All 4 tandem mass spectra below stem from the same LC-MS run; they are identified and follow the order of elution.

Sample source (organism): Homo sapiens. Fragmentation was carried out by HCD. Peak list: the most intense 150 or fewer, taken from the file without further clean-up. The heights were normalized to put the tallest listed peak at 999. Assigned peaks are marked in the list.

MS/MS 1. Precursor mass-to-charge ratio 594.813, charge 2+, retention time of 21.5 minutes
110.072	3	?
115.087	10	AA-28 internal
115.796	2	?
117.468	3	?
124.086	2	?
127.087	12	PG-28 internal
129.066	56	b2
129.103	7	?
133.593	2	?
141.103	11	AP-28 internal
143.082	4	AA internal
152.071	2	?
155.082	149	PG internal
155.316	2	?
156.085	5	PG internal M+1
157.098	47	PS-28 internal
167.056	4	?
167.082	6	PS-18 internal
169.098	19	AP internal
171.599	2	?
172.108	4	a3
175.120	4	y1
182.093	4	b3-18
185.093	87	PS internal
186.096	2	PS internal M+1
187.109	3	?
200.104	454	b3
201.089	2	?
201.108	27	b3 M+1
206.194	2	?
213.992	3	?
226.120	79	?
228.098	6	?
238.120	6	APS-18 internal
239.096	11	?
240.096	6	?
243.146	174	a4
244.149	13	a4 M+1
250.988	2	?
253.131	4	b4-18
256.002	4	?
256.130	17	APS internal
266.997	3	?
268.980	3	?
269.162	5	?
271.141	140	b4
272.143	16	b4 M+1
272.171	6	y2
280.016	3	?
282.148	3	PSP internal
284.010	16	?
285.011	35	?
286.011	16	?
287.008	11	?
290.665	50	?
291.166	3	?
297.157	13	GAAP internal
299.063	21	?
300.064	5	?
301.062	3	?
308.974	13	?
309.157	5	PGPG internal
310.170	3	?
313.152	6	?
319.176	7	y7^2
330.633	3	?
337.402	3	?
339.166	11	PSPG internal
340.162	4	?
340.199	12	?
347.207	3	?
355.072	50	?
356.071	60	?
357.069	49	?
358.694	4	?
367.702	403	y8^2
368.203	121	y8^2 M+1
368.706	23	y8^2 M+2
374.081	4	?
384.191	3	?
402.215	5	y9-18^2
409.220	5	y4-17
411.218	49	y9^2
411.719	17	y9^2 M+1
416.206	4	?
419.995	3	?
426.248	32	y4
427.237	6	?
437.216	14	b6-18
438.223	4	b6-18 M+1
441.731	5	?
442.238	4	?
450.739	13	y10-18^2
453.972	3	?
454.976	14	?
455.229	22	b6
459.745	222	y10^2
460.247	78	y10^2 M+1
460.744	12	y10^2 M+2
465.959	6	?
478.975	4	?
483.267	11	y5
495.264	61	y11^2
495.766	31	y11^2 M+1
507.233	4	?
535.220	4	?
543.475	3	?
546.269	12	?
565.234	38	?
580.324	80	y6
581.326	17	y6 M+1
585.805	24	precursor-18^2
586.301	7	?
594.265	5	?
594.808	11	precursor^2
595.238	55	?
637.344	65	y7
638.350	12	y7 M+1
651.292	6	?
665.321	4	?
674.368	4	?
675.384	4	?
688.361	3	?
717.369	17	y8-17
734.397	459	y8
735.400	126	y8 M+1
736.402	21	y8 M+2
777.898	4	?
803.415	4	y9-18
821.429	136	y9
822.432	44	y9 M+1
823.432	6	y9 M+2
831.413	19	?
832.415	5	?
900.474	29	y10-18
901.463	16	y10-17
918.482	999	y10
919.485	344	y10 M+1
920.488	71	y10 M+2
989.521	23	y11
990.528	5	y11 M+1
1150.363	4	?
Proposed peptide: AGAAPSPGPGPGPR
Estimated probability: 99%
Observed mass: 1187.611 Da

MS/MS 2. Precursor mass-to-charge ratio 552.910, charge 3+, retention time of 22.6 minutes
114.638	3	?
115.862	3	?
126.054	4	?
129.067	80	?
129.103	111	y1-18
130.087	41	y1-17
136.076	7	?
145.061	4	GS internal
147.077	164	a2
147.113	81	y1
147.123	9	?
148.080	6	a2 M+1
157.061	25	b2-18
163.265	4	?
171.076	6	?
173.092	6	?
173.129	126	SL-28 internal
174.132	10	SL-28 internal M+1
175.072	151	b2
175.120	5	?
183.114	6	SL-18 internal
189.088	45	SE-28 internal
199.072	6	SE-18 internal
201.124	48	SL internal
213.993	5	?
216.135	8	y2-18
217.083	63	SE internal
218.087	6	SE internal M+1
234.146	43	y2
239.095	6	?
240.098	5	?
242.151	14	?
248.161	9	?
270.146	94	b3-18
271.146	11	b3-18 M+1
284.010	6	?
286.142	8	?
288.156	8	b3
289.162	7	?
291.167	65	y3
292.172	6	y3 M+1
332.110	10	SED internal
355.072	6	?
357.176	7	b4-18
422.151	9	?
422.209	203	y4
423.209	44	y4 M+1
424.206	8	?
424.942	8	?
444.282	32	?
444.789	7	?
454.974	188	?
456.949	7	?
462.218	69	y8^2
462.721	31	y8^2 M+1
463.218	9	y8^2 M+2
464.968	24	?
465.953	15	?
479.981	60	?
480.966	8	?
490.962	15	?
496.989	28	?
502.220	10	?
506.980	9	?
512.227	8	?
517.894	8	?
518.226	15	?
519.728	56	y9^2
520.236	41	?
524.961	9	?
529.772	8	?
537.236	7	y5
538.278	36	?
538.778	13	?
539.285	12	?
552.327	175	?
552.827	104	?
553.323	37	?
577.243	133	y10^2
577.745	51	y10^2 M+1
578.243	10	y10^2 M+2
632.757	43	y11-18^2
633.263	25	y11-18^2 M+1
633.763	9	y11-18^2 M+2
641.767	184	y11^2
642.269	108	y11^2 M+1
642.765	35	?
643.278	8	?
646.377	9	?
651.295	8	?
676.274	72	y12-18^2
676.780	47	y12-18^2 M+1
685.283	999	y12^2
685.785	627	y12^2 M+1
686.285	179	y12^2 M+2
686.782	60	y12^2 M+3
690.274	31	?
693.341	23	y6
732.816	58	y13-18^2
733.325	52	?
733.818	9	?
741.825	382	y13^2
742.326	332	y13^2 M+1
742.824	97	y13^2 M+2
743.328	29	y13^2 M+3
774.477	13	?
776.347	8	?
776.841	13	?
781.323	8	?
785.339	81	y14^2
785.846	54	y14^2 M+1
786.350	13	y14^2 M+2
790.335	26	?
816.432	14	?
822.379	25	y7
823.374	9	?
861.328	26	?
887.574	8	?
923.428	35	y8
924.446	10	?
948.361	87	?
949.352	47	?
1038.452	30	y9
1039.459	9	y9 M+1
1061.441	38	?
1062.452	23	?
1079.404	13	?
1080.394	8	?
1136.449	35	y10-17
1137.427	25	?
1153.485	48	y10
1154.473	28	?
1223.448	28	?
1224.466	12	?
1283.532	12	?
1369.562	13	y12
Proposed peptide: SSLSEDDTERDMGSK
Estimated probability: 99%
Observed mass: 1655.708 Da

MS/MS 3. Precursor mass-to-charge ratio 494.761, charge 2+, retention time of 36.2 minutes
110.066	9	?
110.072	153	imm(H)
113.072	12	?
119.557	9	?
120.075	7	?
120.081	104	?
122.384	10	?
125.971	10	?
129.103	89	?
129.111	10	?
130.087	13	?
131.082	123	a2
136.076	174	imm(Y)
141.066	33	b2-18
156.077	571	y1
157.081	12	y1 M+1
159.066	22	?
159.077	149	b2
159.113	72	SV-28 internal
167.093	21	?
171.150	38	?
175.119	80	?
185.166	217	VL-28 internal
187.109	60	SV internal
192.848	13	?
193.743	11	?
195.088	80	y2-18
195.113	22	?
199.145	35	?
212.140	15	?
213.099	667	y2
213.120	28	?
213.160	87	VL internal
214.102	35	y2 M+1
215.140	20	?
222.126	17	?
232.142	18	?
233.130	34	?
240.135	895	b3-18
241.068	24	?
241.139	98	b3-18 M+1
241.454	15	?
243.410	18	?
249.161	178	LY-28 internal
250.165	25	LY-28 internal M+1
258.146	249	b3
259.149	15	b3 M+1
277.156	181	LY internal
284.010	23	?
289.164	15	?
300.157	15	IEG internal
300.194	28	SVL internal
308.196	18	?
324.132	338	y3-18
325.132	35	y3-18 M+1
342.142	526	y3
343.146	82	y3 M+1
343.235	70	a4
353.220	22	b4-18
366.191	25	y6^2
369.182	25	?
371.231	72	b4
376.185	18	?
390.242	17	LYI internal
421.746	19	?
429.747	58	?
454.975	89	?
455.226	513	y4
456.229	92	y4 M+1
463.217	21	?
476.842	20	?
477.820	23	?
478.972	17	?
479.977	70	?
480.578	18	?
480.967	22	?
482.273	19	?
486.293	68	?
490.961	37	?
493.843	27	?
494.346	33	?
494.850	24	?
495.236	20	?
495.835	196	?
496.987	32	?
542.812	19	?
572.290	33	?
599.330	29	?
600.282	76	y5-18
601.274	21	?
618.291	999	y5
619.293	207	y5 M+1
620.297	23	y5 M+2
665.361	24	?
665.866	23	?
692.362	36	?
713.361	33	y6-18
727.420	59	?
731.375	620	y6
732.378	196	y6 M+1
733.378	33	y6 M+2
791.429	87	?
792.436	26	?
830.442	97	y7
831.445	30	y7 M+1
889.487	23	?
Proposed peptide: ASVLYIEGH
Estimated probability: 99%
Observed mass: 987.507 Da

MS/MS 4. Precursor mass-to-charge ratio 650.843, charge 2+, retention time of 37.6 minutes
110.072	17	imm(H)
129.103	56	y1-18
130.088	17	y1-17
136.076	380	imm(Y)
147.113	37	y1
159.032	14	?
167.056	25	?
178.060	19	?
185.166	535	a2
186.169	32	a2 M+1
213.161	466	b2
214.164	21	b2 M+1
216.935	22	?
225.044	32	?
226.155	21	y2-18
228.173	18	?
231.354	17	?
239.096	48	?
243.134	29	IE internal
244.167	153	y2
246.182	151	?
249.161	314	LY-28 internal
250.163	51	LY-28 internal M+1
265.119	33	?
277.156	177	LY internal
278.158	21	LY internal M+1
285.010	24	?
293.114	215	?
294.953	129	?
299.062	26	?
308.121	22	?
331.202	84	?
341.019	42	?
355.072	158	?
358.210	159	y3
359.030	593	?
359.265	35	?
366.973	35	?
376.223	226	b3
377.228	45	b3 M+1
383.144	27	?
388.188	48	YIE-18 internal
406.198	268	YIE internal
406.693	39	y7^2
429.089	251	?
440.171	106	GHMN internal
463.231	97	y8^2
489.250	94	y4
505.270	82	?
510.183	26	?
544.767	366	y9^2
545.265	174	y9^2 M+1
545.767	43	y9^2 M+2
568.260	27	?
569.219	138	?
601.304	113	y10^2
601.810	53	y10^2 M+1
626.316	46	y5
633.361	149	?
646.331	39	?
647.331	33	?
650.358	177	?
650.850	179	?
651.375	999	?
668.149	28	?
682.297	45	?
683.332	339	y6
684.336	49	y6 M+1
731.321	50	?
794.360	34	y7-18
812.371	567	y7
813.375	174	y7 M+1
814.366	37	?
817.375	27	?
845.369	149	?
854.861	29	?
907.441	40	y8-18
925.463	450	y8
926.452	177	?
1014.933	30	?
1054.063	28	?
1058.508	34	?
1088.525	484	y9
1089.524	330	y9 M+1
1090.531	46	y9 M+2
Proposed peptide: VLYIEGHMNPK
Estimated probability: 99%
Observed mass: 1299.671 Da